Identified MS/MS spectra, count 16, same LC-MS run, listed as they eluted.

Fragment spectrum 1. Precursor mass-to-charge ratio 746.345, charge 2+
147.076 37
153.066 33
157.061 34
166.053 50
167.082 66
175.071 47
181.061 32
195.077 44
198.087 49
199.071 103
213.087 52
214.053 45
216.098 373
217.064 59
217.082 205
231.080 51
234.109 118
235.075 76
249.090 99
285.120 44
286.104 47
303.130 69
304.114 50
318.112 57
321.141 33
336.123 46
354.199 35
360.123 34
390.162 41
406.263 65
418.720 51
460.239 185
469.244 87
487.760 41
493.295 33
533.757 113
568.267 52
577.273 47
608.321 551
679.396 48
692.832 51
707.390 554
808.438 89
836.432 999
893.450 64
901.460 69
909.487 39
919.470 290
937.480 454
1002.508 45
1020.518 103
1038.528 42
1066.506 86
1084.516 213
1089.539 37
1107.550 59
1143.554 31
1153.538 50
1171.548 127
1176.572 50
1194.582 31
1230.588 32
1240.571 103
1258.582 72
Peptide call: [+304.2071]-TSDVETM[+15.9949]SSQS - 99%
Modifications: a TMTpro tag on the N-terminus and oxidation on M7; Monoisotopic mass: 1490.6731 Da; Matched intensity: 78%; Backbone bonds with an ion: 9 of 10; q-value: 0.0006; Species: Mus musculus; Neutral mass: 1490.675 Da
Peak labels: internal-SS-28 147.08; internal-SS-18 157.06; internal-SS 175.07; y2-18 216.10; internal-M[+15.9949]S-18 217.06; y2-17 217.08; internal-TM[+15.9949]-18 231.08; y2 234.11; internal-M[+15.9949]S 235.08; internal-TM[+15.9949] 249.09; y3-18 303.13; y3-17 304.11; internal-TM[+15.9949]S-18 318.11; y3 321.14; internal-TM[+15.9949]S 336.12; y4-18 390.16; b1 406.26; b2 493.30; b3 608.32; a4 679.40; b4 707.39; a5 808.44; b5 836.43; a6 909.49; b6-18 919.47; b6 937.48; b7-64 1020.52; b7-18 1066.51; b7 1084.52; b8-64 1107.55; a8 1143.55; b8-18 1153.54; b8 1171.55; b9-64 1194.58; a9 1230.59; b9-18 1240.57; b9 1258.58

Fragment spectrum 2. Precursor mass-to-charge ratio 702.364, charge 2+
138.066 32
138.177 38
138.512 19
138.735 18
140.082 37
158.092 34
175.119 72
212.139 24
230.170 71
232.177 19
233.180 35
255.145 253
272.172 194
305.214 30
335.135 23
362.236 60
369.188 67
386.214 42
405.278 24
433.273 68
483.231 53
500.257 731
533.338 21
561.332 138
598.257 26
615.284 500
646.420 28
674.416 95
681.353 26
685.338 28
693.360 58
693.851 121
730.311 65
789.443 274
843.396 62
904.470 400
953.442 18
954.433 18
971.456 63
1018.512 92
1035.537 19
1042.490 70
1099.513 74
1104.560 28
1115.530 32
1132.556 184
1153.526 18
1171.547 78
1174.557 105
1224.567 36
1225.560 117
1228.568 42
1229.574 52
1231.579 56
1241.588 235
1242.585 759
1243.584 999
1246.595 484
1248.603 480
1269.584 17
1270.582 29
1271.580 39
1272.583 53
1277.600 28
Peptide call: [+304.2071]-GAQIDDNNPR - 99%
Modifications: a TMTpro tag on the N-terminus; Monoisotopic mass: 1402.7125 Da; Matched intensity: 49%; Backbone bonds with an ion: 9 of 9; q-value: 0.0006; Species: Mus musculus; Neutral mass: 1402.713 Da
Peak labels: y1-17 158.09; y1 175.12; y2-17 255.15; y2 272.17; whole tag 305.21; b1 362.24; y3-17 369.19; y3 386.21; a2 405.28; b2 433.27; y4-17 483.23; y4 500.26; a3 533.34; b3 561.33; y5-17 598.26; y5 615.28; a4 646.42; b4 674.42; p-18^2 693.36; p-17^2 693.85; y6 730.31; b5 789.44; y7 843.40; b6 904.47; y8-18 953.44; y8-17 954.43; y8 971.46; b7 1018.51; y9 1042.49; a8 1104.56; b8-17 1115.53; b8 1132.56

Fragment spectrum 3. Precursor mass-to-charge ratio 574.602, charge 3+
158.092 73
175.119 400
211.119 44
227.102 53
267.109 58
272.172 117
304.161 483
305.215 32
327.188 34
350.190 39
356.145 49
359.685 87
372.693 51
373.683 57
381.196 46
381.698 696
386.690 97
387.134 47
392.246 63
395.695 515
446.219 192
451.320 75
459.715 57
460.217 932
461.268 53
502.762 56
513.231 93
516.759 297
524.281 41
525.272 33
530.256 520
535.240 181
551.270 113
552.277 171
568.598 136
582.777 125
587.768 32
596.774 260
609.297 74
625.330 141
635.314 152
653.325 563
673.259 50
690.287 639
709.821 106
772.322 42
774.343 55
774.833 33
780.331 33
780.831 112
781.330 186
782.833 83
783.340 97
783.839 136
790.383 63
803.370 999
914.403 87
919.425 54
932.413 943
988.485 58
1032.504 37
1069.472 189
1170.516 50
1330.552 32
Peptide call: [+304.2071]-SC[+57.0215]THELC[+57.0215]PEER - 99%
Modifications: a TMTpro tag on the N-terminus, carbamidomethylation on C2 and carbamidomethylation on C7; Monoisotopic mass: 1720.7833 Da; Matched intensity: 76%; Backbone bonds with an ion: 9 of 10; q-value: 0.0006; Species: Mus musculus; Neutral mass: 1720.784 Da
Peak labels: y1-17 158.09; y1 175.12; internal-PE 227.10; internal-HE 267.11; y2 304.16; whole tag 305.22; internal-PEE 356.15; b4-18^2 386.69; internal-C[+57.0215]PE 387.13; b1 392.25; b4^2 395.70; b5^2 460.22; y4-17 513.23; b6^2 516.76; a2 524.28; y4 530.26; y8^2 535.24; b2 552.28; p-18^3 568.60; b7-18^2 587.77; b7^2 596.77; a3 625.33; b3-18 635.31; b3 653.33; y5-17 673.26; y5 690.29; b9^2 709.82; b10^2 774.34; b4 790.38; y6 803.37; y7-18 914.40; b5 919.43; y7 932.41; b6 1032.50; y8 1069.47; y9 1170.52; y10 1330.55

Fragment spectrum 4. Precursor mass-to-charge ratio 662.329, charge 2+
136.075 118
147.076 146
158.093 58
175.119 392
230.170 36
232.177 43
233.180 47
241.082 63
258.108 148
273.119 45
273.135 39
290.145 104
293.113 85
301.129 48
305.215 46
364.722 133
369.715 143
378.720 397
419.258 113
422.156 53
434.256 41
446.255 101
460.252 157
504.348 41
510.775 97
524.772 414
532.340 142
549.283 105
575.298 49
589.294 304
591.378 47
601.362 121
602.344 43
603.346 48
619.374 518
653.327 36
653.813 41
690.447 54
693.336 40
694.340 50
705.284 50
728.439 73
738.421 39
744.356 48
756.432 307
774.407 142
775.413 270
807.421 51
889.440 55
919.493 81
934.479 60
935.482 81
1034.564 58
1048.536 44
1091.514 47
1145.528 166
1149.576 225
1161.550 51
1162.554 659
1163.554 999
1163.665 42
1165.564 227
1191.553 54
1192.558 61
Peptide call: [+304.2071]-NISHYEEQ - 99%
Modifications: a TMTpro tag on the N-terminus; Monoisotopic mass: 1322.6427 Da; Matched intensity: 44%; Backbone bonds with an ion: 7 of 7; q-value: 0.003; Species: Mus musculus; Neutral mass: 1322.643 Da
Peak labels: immonium Y 136.08; y1 147.08; y2-18 258.11; internal-HY-28 273.14; internal-YE 293.11; internal-HY 301.13; whole tag 305.22; b4-18^2 369.72; b4^2 378.72; b1 419.26; internal-YEE 422.16; b5^2 460.25; a2 504.35; b6^2 524.77; b2 532.34; b7^2 589.29; a3 591.38; b3-18 601.36; b3-17 602.34; b3 619.37; p-18^2 653.33; p-17^2 653.81; y5 705.28; a4 728.44; b4-18 738.42; b4 756.43; b5 919.49; b6 1048.54

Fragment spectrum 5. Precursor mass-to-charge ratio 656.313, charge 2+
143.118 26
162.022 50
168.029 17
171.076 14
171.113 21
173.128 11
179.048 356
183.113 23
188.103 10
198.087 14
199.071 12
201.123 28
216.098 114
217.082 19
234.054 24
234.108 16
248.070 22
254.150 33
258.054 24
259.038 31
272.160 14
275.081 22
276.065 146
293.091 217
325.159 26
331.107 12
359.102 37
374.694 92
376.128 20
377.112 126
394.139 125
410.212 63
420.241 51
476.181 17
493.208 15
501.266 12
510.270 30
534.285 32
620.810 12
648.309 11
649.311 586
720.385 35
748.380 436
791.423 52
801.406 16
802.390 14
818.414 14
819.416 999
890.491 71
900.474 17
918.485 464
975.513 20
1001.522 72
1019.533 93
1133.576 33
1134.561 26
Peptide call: [+304.2071]-DNDVAVTNC[+57.0215] - 99%
Modifications: a TMTpro tag on the N-terminus and carbamidomethylation on C9; Monoisotopic mass: 1310.6097 Da; Matched intensity: 88%; Backbone bonds with an ion: 8 of 8; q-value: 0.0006; Species: Mus musculus; Neutral mass: 1310.611 Da
Peak labels: internal-VA-28 143.12; internal-VA 171.11; internal-VT-28 173.13; y1 179.05; internal-VT-18 183.11; internal-TN-28 188.10; internal-TN-18 198.09; internal-VT 201.12; internal-TN 216.10; internal-AVT-18 254.15; internal-AVT 272.16; y2-18 275.08; y2-17 276.07; y2 293.09; y3-18 376.13; y3-17 377.11; y3 394.14; b1 420.24; y4-17 476.18; y4 493.21; b2 534.29; b3 649.31; a4 720.39; b4 748.38; a5 791.42; b5-18 801.41; b5-17 802.39; b5 819.42; a6 890.49; b6-18 900.47; b6 918.49; b7-18 1001.52; b7 1019.53; b8 1133.58

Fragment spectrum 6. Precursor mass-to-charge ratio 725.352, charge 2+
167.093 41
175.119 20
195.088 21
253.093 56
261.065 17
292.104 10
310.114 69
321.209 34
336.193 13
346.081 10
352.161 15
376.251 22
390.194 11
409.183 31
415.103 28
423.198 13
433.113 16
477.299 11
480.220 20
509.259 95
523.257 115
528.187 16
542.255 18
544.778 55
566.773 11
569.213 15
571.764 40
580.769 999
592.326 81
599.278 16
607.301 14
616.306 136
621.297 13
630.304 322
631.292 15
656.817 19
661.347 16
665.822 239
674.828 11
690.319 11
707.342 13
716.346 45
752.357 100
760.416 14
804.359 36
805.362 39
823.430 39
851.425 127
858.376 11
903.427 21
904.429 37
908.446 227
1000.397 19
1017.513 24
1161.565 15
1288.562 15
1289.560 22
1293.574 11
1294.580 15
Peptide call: [+304.2071]-ATDC[+57.0215]VGHDVAT - 99%
Modifications: a TMTpro tag on the N-terminus and carbamidomethylation on C4; Monoisotopic mass: 1448.6890 Da; Matched intensity: 76%; Backbone bonds with an ion: 10 of 10; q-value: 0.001; Species: Mus musculus; Neutral mass: 1448.689 Da
Peak labels: internal-GH-28 167.09; internal-GH 195.09; internal-HD 253.09; internal-GHD 310.11; internal-HDV 352.16; b1 376.25; internal-VGHD 409.18; internal-HDVA 423.20; b2 477.30; b7^2 523.26; y5 542.26; b8-18^2 571.76; b8^2 580.77; b3 592.33; y6 599.28; b9-18^2 621.30; b9^2 630.30; b10-18^2 656.82; b10^2 665.82; p-18^2 716.35; b4 752.36; a5 823.43; b5 851.43; y8 858.38; b6 908.45

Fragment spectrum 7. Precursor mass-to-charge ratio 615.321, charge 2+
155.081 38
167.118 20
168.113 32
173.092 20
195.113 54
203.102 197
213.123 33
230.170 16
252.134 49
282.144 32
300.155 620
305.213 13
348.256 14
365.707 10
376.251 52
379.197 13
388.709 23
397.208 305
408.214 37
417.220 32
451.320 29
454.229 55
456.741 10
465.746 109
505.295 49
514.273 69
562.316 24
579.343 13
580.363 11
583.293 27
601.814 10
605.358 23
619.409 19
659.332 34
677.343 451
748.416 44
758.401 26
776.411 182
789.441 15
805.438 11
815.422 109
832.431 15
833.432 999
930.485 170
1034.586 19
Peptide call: [+304.2071]-AEGDVGPPPS - 99%
Modifications: a TMTpro tag on the N-terminus; Monoisotopic mass: 1228.6260 Da; Matched intensity: 86%; Backbone bonds with an ion: 8 of 9; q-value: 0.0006; Neutral mass: 1228.627 Da
Peak labels: internal-GP 155.08; internal-PP-28 167.12; internal-PP 195.11; y2 203.10; internal-GPP 252.13; y3-18 282.14; y3 300.16; whole tag 305.21; a1 348.26; b1 376.25; y4-18 379.20; y4 397.21; y5 454.23; b2 505.30; b3 562.32; b4-18 659.33; b4 677.34; a5 748.42; b5-18 758.40; b5 776.41; a6 805.44; b6-18 815.42; b6 833.43; b7 930.49

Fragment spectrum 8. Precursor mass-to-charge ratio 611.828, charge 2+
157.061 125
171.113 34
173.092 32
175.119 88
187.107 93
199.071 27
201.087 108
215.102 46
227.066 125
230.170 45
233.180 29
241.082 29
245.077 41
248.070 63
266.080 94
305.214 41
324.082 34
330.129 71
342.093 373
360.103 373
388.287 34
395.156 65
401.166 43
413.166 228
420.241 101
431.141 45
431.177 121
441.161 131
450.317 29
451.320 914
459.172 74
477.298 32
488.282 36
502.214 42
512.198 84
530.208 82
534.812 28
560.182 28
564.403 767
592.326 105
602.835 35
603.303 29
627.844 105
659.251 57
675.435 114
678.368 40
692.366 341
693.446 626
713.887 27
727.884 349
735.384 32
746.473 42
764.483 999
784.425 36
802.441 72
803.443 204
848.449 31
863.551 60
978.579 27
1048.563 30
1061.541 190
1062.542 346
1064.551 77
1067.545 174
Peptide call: EDDVAELK[+304.2071] - 99%
Modifications: a TMTpro tag on K8; Monoisotopic mass: 1221.6413 Da; Matched intensity: 62%; Backbone bonds with an ion: 6 of 7; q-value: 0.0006; Neutral mass: 1221.641 Da
Peak labels: internal-VA 171.11; internal-AE-28 173.09; internal-DV-28 187.11; internal-AE 201.09; internal-DV 215.10; b2-18 227.07; b2 245.08; whole tag 305.21; internal-DDV 330.13; b3-18 342.09; b3 360.10; internal-DDVA 401.17; a4 431.18; b4-18 441.16; y1 451.32; b4 459.17; a5 502.21; b5-18 512.20; b5 530.21; y2 564.40; b6 659.25; y3-18 675.44; y3 693.45; y4-18 746.47; y4 764.48; y5 863.55; y6 978.58

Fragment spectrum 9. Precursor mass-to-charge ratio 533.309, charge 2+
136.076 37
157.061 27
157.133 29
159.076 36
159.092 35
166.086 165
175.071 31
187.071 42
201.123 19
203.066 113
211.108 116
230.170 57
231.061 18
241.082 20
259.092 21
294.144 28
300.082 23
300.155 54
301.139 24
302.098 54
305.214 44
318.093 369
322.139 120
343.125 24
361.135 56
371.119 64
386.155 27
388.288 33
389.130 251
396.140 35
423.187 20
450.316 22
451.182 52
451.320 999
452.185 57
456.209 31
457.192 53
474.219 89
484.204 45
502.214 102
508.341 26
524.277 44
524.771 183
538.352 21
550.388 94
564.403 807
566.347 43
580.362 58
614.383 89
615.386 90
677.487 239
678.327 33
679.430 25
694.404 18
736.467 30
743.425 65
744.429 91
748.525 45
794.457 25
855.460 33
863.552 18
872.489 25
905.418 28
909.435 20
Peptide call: SDDALLK[+304.2071] - 95%
Modifications: a TMTpro tag on K7; Monoisotopic mass: 1064.6038 Da; Matched intensity: 63%; Backbone bonds with an ion: 5 of 6; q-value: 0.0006; Neutral mass: 1064.603 Da
Peak labels: internal-DA-28 159.08; a2 175.07; internal-DA 187.07; b2 203.07; internal-DD 231.06; b3-18 300.08; internal-DAL 300.16; internal-DDA 302.10; whole tag 305.21; b3 318.09; a4 361.14; b4-18 371.12; b4 389.13; y1 451.32; a5 474.22; b5-18 484.20; b5 502.21; y2 564.40; y3 677.49; y4 748.53; y5 863.55

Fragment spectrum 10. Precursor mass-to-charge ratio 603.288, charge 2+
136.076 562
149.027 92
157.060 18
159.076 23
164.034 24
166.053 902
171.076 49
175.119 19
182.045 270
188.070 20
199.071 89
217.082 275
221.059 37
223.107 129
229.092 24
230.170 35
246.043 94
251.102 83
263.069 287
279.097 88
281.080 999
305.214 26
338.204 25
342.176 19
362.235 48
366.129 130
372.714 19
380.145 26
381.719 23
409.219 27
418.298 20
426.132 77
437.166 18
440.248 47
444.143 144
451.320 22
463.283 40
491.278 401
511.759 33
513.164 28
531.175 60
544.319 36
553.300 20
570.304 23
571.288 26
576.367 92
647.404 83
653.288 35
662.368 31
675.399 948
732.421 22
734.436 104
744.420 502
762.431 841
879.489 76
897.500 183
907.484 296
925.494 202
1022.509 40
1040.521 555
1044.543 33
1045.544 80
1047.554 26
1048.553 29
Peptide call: [+304.2071]-GELASYDM[+15.9949] - 99%
Modifications: a TMTpro tag on the N-terminus and oxidation on M8; Monoisotopic mass: 1204.5606 Da; Matched intensity: 85%; Backbone bonds with an ion: 6 of 7; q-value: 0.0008; Species: Mus musculus; Neutral mass: 1204.561 Da
Peak labels: immonium Y 136.08; internal-AS 159.08; y1 166.05; y2-64 217.08; internal-SY-28 223.11; internal-SY 251.10; y2-18 263.07; internal-YD 279.10; y2 281.08; whole tag 305.21; b1 362.24; internal-SYD 366.13; y3-64 380.15; y3-18 426.13; internal-ASYD 437.17; y3 444.14; a2 463.28; b2 491.28; y4-18 513.16; y4 531.18; p-64^2 571.29; a3 576.37; a4 647.40; b4 675.40; a5 734.44; b5-18 744.42; b5 762.43; a6 897.50; b6-18 907.48; b6 925.49; b7-18 1022.51; b7 1040.52

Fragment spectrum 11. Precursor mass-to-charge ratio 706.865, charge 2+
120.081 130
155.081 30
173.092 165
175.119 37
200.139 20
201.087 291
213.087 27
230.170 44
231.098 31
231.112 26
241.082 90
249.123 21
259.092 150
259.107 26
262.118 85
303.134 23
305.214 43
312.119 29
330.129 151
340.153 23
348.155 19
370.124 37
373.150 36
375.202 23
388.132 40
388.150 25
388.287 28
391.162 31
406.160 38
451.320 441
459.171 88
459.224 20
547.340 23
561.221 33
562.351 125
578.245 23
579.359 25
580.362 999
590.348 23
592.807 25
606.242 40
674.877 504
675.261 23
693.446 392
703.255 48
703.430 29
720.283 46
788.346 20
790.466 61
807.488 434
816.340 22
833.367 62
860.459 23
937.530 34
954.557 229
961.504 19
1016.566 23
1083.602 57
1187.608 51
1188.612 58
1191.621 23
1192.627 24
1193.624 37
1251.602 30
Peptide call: AEEEFNIEK[+304.2071] - 99%
Modifications: a TMTpro tag on K9; Monoisotopic mass: 1411.7156 Da; Matched intensity: 77%; Backbone bonds with an ion: 7 of 8; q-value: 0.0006; Neutral mass: 1411.715 Da
Peak labels: immonium F 120.08; a2 173.09; b2 201.09; internal-EE-28 231.10; internal-EE-18 241.08; internal-EE 259.09; internal-FN 262.12; whole tag 305.21; b3-18 312.12; b3 330.13; internal-EEE-18 370.12; internal-EFN-18 373.15; internal-FNI 375.20; internal-EEE 388.13; internal-EEF-18 388.15; internal-EFN 391.16; internal-EEF 406.16; y1 451.32; b4 459.17; y2-18 562.35; a5 578.25; y2 580.36; b5 606.24; y3 693.45; b6-17 703.26; b6 720.28; y4-17 790.47; y4 807.49; b7-17 816.34; b7 833.37; y5-17 937.53; y5 954.56; y6 1083.60

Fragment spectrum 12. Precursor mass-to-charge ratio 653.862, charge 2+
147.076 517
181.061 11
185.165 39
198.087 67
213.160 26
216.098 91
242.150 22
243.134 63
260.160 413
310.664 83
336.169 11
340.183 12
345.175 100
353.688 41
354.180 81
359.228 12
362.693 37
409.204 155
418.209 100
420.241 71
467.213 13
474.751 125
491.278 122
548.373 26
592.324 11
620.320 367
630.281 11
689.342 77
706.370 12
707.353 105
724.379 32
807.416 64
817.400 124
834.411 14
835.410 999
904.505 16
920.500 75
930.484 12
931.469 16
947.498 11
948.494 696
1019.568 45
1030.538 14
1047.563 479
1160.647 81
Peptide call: [+304.2071]-DAESQLVLQ - 99%
Modifications: a TMTpro tag on the N-terminus; Monoisotopic mass: 1305.7101 Da; Matched intensity: 84%; Backbone bonds with an ion: 8 of 8; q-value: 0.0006; Neutral mass: 1305.709 Da
Peak labels: y1 147.08; internal-LV-28 185.17; internal-SQ-18 198.09; internal-LV 213.16; internal-SQ 216.10; y2-18 242.15; y2-17 243.13; y2 260.16; y3 359.23; b1 420.24; b2 491.28; a3 592.32; b3 620.32; b4-18 689.34; b4 707.35; a5 807.42; b5-18 817.40; b5 835.41; a6 920.50; b6-18 930.48; b6-17 931.47; b6 948.49; a7 1019.57; b7-17 1030.54; b7 1047.56; b8 1160.65

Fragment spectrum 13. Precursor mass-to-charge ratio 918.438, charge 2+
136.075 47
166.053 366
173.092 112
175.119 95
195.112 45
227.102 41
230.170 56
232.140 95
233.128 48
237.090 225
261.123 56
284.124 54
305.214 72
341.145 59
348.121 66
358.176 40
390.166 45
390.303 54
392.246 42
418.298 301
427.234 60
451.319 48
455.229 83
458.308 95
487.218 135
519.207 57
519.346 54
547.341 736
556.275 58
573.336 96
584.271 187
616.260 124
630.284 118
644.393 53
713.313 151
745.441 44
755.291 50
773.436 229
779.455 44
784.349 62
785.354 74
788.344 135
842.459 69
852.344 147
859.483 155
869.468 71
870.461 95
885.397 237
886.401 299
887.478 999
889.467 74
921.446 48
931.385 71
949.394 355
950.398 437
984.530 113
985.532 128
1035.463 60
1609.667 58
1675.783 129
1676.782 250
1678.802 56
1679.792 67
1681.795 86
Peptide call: [+304.2071]-LEPENPPPYEEAM[+15.9949] - 99%
Modifications: a TMTpro tag on the N-terminus and oxidation on M13; Monoisotopic mass: 1834.8620 Da; Matched intensity: 68%; Backbone bonds with an ion: 9 of 12; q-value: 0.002; Species: Mus musculus; Neutral mass: 1834.861 Da
Peak labels: immonium Y 136.08; y1 166.05; y2-64 173.09; internal-PP 195.11; internal-EP 227.10; internal-PY-28 233.13; y2 237.09; internal-PY 261.12; whole tag 305.21; internal-PEN 341.15; y3-18 348.12; internal-PPY 358.18; internal-PYE 390.17; a1 390.30; b1 418.30; internal-PPPY 455.23; internal-PPYE 487.22; internal-PYEE 519.21; a2 519.35; b2 547.34; internal-PPPYE 584.27; internal-PPYEE 616.26; b3 644.39; internal-PPPYEE 713.31; a4 745.44; y6 755.29; b4 773.44; y7-64 788.34; y7 852.34; a5 859.48; b5-18 869.47; y8-64 885.40; b5 887.48; y8-18 931.39; y8 949.39; b6 984.53; b6 isotope 985.53

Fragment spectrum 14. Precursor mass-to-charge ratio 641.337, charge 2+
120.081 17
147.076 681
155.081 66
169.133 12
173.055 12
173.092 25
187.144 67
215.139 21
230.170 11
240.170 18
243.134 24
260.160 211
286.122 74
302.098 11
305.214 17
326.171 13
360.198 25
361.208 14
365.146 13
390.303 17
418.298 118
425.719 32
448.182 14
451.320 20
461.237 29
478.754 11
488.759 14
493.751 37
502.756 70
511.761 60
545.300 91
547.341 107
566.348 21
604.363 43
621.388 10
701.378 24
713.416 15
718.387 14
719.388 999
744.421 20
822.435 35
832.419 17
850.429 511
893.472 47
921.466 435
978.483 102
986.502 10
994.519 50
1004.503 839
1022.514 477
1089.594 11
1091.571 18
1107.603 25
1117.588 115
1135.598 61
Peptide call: [+304.2071]-LEGDMATIQ - 99%
Modifications: a TMTpro tag on the N-terminus; Monoisotopic mass: 1280.6607 Da; Matched intensity: 87%; Backbone bonds with an ion: 8 of 8; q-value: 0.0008; Species: Mus musculus; Neutral mass: 1280.659 Da
Peak labels: y1 147.08; internal-AT-18 155.08; internal-GD 173.06; internal-AT 173.09; internal-TI-28 187.14; internal-TI 215.14; y2-17 243.13; y2 260.16; internal-EGD 302.10; whole tag 305.21; y3 361.21; a1 390.30; b1 418.30; b2 547.34; b3 604.36; b4-18 701.38; b4 719.39; a5 822.44; b5-18 832.42; b5 850.43; a6 893.47; b6 921.47; a7 994.52; b7-18 1004.50; b7 1022.51; a8 1107.60; b8-18 1117.59; b8 1135.60

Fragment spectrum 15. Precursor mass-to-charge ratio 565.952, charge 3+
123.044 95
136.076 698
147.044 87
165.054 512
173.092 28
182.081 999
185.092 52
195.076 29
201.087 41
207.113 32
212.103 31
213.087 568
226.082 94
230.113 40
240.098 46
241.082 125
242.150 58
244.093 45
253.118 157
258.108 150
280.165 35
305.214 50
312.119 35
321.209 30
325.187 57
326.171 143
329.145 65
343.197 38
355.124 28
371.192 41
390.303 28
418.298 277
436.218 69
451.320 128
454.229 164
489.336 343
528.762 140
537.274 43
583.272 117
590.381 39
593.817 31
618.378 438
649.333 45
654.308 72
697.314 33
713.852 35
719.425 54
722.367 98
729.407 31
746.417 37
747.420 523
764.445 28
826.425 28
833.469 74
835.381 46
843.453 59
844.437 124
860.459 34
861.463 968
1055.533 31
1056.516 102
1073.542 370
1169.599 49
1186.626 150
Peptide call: [+304.2071]-LAEENPDLQEAY - 99%
Modifications: a TMTpro tag on the N-terminus; Monoisotopic mass: 1694.8324 Da; Matched intensity: 80%; Backbone bonds with an ion: 9 of 11; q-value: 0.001; Species: Mus musculus; Neutral mass: 1694.834 Da
Peak labels: immonium Y 136.08; internal-AE-28 173.09; y1 182.08; internal-PD-28 185.09; internal-AE 201.09; internal-NP 212.10; internal-PD 213.09; internal-EN-18 226.08; internal-QE-28 230.11; internal-QE-18 240.10; internal-LQ 242.15; internal-EN 244.09; y2 253.12; internal-QE 258.11; whole tag 305.21; internal-PDL 326.17; internal-QEA 329.15; internal-LQE 371.19; a1 390.30; b1 418.30; internal-PDLQ 454.23; b2 489.34; internal-PDLQE 583.27; a3 590.38; b3 618.38; internal-PDLQEA 654.31; a4 719.43; b4-18 729.41; b4 747.42; a5 833.47; y7 835.38; b5-18 843.45; b5-17 844.44; b5 861.46; b7-18 1055.53; b7-17 1056.52; b7 1073.54; b8-17 1169.60; b8 1186.63

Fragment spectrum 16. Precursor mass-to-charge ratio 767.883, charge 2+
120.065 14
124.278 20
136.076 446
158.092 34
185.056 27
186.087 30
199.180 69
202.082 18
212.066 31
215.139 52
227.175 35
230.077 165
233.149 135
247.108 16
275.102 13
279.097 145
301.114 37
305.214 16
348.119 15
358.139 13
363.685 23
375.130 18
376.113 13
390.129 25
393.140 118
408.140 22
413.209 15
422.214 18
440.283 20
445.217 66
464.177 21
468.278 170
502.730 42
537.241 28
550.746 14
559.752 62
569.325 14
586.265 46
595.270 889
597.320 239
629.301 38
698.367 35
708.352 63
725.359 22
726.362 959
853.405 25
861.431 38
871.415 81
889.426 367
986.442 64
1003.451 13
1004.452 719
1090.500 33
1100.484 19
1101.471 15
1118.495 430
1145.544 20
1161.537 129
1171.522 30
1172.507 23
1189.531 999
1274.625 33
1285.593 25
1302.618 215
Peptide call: [+304.2071]-YEEYDNAIIT - 99%
Modifications: a TMTpro tag on the N-terminus; Monoisotopic mass: 1533.7523 Da; Matched intensity: 80%; Backbone bonds with an ion: 9 of 9; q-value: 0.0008; Neutral mass: 1533.751 Da
Peak labels: y1 120.07; immonium Y 136.08; internal-NA-28 158.09; internal-NA 186.09; internal-II-28 199.18; internal-DN-28 202.08; y2-18 215.14; internal-II 227.18; internal-DN 230.08; y2 233.15; internal-YD 279.10; internal-DNA 301.11; whole tag 305.21; internal-EYD-18 390.13; internal-YDN 393.14; internal-EYD 408.14; a1 440.28; internal-YDNA 464.18; b1 468.28; a2 569.33; b2 597.32; a3 698.37; b3-18 708.35; b3 726.36; a4 861.43; b4-18 871.42; b4 889.43; b5-18 986.44; b5 1004.45; a6 1090.50; b6-18 1100.48; b6-17 1101.47; b6 1118.50; a7 1161.54; b7-18 1171.52; b7-17 1172.51; b7 1189.53; a8 1274.63; b8-17 1285.59; b8 1302.62

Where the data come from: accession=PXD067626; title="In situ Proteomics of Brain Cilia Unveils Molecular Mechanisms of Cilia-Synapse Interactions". The sample was taken from Mus musculus. Digestion: trypsin. Ions fragmented via HCD.